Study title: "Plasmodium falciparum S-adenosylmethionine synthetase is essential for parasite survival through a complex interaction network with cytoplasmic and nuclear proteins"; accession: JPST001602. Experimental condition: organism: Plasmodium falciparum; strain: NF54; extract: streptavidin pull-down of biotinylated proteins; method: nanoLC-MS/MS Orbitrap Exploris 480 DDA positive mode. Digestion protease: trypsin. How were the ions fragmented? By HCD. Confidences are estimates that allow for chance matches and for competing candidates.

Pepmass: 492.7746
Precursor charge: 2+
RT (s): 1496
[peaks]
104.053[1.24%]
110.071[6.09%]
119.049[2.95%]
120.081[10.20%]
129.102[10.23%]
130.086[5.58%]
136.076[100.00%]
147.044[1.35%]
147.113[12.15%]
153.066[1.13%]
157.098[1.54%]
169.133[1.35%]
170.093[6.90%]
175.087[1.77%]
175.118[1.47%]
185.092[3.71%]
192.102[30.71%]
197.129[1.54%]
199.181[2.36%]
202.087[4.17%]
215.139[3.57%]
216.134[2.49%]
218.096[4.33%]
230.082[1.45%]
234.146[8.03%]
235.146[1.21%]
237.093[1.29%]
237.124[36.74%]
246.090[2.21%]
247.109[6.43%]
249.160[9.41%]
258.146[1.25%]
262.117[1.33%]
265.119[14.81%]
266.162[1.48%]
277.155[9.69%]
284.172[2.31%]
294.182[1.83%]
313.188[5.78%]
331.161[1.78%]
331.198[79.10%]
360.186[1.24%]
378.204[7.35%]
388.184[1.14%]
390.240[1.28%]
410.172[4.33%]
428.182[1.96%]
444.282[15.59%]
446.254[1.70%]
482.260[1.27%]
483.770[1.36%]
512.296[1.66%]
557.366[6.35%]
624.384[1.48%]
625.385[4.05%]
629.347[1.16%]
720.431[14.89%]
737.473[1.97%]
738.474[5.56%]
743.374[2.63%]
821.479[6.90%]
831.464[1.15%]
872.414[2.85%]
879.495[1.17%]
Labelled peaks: y1+ +K at 147.113 | y2+ +S at 234.146 | y3+ +P at 331.198 | y4+ +I at 444.282 | y5+ +L at 557.366 | y6+ +Y at 720.431 | y7+ +T at 821.479 | b2+ +YT at 265.119 | b3+ +Y at 428.182 | y1-H2O+ at 129.102 | y1-NH3+ at 130.086 | y2-H2O+ at 216.134 | y3-H2O+ at 313.188 | b2-H2O+ at 247.109 | b3-H2O+ at 410.172 | a2+ at 237.124 | parent-H2O++ at 483.770 | internal PS-CO at 157.098 | internal PS at 185.092 | internal YL-CO at 249.160 | internal YL at 277.155 | internal TYL at 378.204 | internal YLI at 390.240 | imm. Y at 136.076
Putative peptide: YTYLIPSK [0.50]; alternatively YTYIIPSK [0.50]
Neutral mass: 983.535 Da